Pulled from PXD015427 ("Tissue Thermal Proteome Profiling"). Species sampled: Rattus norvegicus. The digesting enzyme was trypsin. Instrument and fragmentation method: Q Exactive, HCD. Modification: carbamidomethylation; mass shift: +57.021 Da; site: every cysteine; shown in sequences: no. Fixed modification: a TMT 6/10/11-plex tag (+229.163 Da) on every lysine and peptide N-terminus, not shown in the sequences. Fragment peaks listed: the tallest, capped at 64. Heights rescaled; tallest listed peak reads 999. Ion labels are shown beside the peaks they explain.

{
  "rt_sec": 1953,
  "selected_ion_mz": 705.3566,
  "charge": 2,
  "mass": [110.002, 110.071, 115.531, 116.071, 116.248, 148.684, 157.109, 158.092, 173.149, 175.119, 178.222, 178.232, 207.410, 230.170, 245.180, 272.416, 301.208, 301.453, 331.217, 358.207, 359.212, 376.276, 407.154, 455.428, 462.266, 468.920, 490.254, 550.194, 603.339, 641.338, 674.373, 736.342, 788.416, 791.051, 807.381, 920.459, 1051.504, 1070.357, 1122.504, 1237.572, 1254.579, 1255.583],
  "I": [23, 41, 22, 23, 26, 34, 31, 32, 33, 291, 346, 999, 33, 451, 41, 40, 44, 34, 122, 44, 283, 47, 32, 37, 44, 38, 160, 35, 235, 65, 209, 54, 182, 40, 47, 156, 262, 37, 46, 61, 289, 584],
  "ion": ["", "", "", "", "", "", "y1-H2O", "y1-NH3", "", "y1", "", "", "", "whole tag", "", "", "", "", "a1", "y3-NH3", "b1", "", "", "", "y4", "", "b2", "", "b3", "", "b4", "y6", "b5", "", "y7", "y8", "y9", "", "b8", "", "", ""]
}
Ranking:
1. EMLANCSSLR (confidence 99%)
Calculated monoisotopic mass: 1408.7006 Da
Error: -1.4 ppm
Bonds covered: 8 of 9
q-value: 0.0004
From protein: Leucine--tRNA ligase, cytoplasmic (Lars1, Q5PPJ6)
Species: Rattus norvegicus
Measured neutral mass: 1408.699 Da